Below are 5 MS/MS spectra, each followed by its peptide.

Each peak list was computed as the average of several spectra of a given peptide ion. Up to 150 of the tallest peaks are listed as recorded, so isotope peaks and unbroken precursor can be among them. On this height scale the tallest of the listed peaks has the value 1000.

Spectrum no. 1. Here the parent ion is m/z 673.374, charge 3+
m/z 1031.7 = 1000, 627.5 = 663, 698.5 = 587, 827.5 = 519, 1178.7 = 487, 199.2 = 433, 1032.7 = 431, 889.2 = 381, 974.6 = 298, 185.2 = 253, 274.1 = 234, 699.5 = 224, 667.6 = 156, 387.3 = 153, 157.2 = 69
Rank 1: AAVVLISDAFGFEAPNLRK
P(correct): 90%
Annotated peaks:
- y9, 1031.7
- y5, 627.5
- y6, 698.5
- y7, 827.5
- y10, 1178.7
- y9 M+1, 1032.7
- y16++, 889.2
- y8, 974.6
- y6 M+1, 699.5
- precursor-H2O+++, 667.6

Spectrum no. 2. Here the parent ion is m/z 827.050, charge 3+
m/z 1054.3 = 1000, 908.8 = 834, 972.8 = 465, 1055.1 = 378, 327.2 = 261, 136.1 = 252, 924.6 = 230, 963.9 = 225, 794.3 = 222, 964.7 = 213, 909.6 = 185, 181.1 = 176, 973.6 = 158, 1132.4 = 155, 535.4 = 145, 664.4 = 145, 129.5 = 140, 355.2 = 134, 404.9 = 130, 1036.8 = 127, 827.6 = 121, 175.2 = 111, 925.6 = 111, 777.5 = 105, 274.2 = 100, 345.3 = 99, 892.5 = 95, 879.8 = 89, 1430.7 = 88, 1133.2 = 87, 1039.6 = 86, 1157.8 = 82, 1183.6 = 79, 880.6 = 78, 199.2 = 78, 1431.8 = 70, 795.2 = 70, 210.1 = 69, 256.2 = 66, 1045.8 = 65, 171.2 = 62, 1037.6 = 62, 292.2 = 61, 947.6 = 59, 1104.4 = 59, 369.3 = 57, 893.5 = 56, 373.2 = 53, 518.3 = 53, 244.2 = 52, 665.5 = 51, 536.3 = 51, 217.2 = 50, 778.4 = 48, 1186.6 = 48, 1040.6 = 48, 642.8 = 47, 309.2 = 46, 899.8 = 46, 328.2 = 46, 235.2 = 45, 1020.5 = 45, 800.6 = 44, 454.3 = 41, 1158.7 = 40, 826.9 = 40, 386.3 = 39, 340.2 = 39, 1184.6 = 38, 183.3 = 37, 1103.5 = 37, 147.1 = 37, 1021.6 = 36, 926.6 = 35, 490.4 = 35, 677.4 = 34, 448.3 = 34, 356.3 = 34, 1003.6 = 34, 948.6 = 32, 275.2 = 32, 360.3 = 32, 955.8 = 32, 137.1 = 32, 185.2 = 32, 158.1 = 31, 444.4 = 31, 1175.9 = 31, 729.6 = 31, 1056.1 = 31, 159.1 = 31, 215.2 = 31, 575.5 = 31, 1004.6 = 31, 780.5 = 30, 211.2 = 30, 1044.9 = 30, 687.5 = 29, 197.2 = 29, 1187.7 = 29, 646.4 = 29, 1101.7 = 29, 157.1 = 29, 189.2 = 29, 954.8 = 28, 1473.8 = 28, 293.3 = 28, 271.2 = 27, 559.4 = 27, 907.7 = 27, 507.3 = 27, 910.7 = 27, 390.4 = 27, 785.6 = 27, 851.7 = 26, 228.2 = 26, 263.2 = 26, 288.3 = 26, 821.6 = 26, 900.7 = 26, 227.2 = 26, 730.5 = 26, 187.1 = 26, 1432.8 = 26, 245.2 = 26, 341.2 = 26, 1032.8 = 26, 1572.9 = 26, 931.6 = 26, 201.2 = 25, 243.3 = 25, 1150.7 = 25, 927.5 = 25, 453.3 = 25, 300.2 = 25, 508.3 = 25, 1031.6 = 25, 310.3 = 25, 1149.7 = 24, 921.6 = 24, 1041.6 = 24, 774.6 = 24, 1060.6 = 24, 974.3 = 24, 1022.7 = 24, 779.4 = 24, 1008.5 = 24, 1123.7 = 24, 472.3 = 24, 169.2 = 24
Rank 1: ESGVYQGGDRPFFDFLESC(+57.02)LR
P(correct): 99%
Annotated peaks:
- y17++, 1054.3
- y15++ or b16++, 908.8
- y16++, 972.8
- immonium Y, 136.1
- y7, 924.6
- y12++, 794.3
- y19++, 1132.4
- y4, 535.4
- y5 or b6, 664.4
- b4-H2O, 355.2
- y1, 175.2
- y7 M+1, 925.6
- y6, 777.5
- b3, 274.2
- a4, 345.3
- y14++, 879.8
- y11, 1430.7
- y8, 1039.6
- b2-H2O, 199.2
- y11 M+1, 1431.8
- b3-H2O, 256.2
- b4, 373.2
- b2, 217.2
- y9, 1186.6
- y8 M+1, 1040.6
- y3, 448.3
- b4-H2O M+1, 356.3
- y9 M+1, 1187.7
- a2, 189.2
- y2, 288.3

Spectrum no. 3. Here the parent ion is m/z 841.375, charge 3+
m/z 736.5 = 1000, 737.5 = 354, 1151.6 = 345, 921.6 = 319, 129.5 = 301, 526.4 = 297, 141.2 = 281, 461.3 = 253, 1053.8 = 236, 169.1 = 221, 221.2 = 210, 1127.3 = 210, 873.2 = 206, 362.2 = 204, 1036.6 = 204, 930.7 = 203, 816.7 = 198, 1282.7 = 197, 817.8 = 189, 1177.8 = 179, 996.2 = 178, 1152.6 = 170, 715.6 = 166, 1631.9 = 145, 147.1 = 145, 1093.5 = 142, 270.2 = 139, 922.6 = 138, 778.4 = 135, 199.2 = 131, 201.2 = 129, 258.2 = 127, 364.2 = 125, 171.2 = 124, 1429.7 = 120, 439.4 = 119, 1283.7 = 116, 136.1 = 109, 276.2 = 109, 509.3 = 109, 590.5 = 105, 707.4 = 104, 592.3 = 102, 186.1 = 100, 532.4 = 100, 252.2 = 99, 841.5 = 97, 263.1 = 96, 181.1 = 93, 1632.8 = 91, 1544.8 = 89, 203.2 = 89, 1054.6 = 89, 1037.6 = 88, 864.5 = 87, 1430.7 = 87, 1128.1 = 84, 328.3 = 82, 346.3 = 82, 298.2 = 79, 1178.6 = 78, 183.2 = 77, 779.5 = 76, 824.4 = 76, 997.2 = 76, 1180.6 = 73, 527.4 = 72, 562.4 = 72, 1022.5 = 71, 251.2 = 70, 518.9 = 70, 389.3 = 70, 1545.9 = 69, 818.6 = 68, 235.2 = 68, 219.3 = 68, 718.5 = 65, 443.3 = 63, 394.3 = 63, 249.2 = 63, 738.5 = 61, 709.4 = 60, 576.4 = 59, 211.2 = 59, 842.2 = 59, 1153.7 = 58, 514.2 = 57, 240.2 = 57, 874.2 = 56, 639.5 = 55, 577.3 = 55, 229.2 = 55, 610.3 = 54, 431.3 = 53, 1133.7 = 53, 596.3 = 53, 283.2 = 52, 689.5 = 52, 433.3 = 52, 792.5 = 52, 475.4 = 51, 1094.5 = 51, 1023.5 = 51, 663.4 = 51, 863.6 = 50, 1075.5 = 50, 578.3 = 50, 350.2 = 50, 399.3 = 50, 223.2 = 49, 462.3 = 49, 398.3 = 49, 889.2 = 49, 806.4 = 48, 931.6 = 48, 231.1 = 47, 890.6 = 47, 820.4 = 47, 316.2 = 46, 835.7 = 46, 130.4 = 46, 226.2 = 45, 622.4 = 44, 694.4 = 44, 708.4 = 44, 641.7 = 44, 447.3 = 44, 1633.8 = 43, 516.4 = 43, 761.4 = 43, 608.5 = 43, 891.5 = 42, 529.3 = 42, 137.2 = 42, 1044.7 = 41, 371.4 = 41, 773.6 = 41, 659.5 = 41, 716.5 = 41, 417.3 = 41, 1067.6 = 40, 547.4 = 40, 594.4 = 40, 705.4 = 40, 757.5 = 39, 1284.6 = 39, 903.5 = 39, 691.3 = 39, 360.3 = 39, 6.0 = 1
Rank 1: APTFDMDLSDFMDDGKPISYEK
P(correct): 99%
Annotated peaks:
- y6, 736.5
- y6 M+1, 737.5
- y10, 1151.6
- y8, 921.6
- y4, 526.4
- a2, 141.2
- y8++, 461.3
- y18++, 1053.8
- b2, 169.1
- y19++, 1127.3
- y15++, 873.2
- y9, 1036.6
- y16++, 930.7
- y14++, 816.7
- y11, 1282.7
- y20++, 1177.8
- y17++, 996.2
- y10 M+1, 1152.6
- y12++, 715.6
- y14, 1631.9
- y1, 147.1
- b10, 1093.5
- b3, 270.2
- y8 M+1, 922.6
- b7, 778.4
- y12, 1429.7
- y3, 439.4
- y11 M+1, 1283.7
- immonium Y, 136.1
- y2, 276.2
- y4-NH3, 509.3
- b5, 532.4
- b3-H2O, 252.2
- y14 M+1, 1632.8
- y13, 1544.8
- y9 M+1, 1037.6
- y7, 864.5
- y12 M+1, 1430.7
- b7 M+1, 779.5
- y4 M+1, 527.4
- y9++, 518.9
- y13 M+1, 1545.9
- y6-H2O, 718.5
- y5, 639.5
- y10-H2O, 1133.7
- b10 M+1, 1094.5
- b6, 663.4
- b10-H2O, 1075.5
- b4-H2O, 399.3
- y5-NH3, 622.4
- b4, 417.3

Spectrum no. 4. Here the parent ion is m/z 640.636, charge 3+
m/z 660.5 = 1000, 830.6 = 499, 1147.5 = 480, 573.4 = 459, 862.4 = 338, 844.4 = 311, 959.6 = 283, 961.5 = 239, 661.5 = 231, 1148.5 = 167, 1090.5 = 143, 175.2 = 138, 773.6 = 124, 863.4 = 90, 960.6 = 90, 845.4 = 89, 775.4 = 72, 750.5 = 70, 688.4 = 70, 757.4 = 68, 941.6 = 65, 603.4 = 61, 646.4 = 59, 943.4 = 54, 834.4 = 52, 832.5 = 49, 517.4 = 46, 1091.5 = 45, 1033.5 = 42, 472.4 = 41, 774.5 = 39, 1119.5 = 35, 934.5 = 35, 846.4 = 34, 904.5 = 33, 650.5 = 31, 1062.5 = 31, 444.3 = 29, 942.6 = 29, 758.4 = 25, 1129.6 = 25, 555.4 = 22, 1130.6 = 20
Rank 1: DGDRDESSVEGISGELVR
P(correct): 99%
Annotated peaks:
- y6, 660.5
- y8, 830.6
- b11, 1147.5
- y5, 573.4
- b8, 862.4
- b8-H2O, 844.4
- y9, 959.6
- b9, 961.5
- y6 M+1, 661.5
- b11 M+1, 1148.5
- b10, 1090.5
- y1, 175.2
- y7, 773.6
- b8 M+1, 863.4
- y9 M+1, 960.6
- b7, 775.4
- b6, 688.4
- b7-H2O, 757.4
- y9-H2O, 941.6
- b9-H2O, 943.4
- a8, 834.4
- b10 M+1, 1091.5
- y7 M+1, 774.5
- b4, 444.3
- b7-H2O M+1, 758.4
- b11-H2O, 1129.6
- y5-H2O, 555.4

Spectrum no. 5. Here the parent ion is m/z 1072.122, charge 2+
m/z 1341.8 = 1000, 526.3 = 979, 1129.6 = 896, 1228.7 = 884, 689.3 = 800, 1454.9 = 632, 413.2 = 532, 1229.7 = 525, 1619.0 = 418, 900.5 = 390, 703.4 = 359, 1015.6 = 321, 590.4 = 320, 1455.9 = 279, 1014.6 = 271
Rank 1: ALELVYLLVNDTNVKPLTK
P(correct): 90%
Annotated peaks:
- y12, 1341.8
- b5, 526.3
- y10, 1129.6
- y11, 1228.7
- b6, 689.3
- y13, 1454.9
- y11 M+1, 1229.7
- y8, 900.5
- y9, 1015.6
- y13 M+1, 1455.9
- b9, 1014.6

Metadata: The sample analysed here came from Zea mays. The technique used to fragment the peptides was HCD. The fragment scans are low resolution (about ±0.5 m/z).